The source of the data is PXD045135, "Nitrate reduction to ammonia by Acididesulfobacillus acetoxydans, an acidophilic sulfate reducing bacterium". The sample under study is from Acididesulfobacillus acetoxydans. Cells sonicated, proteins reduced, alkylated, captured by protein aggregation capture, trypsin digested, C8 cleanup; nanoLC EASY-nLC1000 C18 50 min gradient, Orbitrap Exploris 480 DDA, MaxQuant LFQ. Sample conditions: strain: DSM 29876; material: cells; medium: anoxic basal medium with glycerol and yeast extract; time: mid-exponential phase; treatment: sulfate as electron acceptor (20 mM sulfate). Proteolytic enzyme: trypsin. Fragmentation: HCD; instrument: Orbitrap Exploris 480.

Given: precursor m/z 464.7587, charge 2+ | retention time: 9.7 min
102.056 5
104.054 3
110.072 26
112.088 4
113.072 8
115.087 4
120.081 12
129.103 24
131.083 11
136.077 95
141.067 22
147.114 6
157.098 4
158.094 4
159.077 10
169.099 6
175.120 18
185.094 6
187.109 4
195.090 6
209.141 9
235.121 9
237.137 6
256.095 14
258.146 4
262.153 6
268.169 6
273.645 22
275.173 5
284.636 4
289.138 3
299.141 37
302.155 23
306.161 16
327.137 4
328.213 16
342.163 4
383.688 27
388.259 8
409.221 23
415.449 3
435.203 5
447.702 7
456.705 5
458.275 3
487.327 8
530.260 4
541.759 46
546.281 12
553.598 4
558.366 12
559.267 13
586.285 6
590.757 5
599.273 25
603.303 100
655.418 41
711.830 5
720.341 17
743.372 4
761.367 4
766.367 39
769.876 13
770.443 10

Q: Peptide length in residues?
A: The peptide has 9 residues.

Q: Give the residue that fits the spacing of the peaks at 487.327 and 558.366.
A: The interval measures 71.039 and matches alanine (A), residue mass 71.037.

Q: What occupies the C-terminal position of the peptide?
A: Lysine, symbol K.

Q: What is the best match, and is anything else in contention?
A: GTDPAVLQK [99%]

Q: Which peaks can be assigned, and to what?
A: 655.418 = y6, 129.103 = y1-H2O, 141.067 = b2-H2O, 328.213 = y6++, 256.095 = b3-H2O, 558.366 = y5, 131.083 = a2, 770.443 = y7, 159.077 = b2, 388.259 = y3, 487.327 = y4, 147.114 = y1, 275.173 = y2, 258.146 = y2-NH3
Likely co-fragmented peptide: YYGHFSR/2 at m/z 465.22, with 175.120 = y1, 262.153 = y2, 327.137 = b2, 409.221 = y3, 546.281 = y4, 603.303 = y5, 766.367 = y6